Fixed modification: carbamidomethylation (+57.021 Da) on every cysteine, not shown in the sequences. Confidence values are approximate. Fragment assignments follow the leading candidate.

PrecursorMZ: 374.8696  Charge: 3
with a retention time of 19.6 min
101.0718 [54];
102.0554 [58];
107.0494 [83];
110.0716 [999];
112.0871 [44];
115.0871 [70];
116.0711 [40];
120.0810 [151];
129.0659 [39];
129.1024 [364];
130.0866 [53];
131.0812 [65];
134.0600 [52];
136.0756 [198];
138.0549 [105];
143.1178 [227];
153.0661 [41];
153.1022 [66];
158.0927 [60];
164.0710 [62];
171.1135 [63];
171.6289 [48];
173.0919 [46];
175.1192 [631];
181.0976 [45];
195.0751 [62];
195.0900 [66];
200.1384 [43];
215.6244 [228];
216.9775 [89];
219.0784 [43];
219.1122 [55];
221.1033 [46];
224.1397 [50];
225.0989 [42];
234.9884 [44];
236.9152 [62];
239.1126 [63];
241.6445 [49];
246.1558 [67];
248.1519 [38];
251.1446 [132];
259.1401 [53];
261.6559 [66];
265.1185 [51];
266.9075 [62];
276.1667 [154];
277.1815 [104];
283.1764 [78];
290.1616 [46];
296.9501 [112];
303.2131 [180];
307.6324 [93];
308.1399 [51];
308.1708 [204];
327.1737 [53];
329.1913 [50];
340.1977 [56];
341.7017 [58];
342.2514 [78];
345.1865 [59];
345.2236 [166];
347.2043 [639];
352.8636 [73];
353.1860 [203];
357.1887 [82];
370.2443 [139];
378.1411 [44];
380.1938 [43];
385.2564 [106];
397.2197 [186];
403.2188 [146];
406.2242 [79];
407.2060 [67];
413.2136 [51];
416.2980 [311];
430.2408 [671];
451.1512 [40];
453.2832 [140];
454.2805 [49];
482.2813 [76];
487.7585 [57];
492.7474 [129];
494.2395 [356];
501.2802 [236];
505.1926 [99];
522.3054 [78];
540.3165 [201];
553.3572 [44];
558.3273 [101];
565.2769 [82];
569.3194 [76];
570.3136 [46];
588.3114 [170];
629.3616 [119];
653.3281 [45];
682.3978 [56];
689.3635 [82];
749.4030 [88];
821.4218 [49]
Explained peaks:
175.1192  y1 +R
276.1667  y2 +T
347.2043  y3 +A
494.2395  y4 +M[Oxidation]
565.2769  y5 +A
200.1384  b2 +KA
370.2443  b4 +GI
558.3273  b6 +TS
629.3616  b7 +A
158.0927  y1-NH3
259.1401  y2-NH3
329.1913  y3-H2O
430.2408  y4-CH4SO
239.1126  y4-NH3^2+
501.2802  y5-CH4SO
588.3114  y6-CH4SO
120.0810  b3-H2O^2+
453.2832  b5-H2O
540.3165  b6-H2O
342.2514  a4
112.0871  immonium R-NH3
Leading candidate: KAGITSAM[Oxidation]ATR (near certain)
Intensity explained: 35%
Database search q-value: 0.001
Protein match: Protein unc-13 homolog B (UNC13B, O14795)
Observed mass: 1121.587 Da

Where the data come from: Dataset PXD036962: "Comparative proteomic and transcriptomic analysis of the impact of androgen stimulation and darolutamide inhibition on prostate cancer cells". The sample material stems from Homo sapiens. Conditions of this sample: strain: VCaP; material: prostate cancer cell line. Digestion of the proteins employed trypsin. Data were collected with HCD fragmentation on Q Exactive Plus.